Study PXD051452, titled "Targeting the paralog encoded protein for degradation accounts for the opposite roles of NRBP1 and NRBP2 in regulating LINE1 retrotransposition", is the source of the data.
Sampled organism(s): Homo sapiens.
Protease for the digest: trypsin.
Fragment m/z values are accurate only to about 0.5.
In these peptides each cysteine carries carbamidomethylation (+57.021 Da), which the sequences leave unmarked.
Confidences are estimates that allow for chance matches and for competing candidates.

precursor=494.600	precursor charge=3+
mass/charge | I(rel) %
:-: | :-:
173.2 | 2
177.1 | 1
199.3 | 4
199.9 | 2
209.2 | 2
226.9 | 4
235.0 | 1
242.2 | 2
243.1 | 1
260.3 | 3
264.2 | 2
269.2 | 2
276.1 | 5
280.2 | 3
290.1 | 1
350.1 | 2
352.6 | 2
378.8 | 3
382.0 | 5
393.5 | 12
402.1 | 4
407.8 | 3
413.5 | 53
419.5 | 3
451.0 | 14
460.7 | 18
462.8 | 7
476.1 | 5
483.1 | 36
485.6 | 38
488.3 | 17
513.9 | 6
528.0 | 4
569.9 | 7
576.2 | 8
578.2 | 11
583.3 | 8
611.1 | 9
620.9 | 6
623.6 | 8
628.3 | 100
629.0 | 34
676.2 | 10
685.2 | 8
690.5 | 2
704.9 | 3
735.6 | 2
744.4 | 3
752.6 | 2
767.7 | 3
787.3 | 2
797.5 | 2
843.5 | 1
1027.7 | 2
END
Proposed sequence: LLTQGFTNW(kyn)NKR
Posterior probability: 0.80
Annotation: y7++ at 485.6, y8++ at 513.9, y9++ at 578.2, y10++ at 628.3, y11++ at 685.2, y11-H2O+++ at 451.0, b7-NH3 at 744.4, a2 at 199.3, y11-H2O++ or y11-NH3++ at 676.2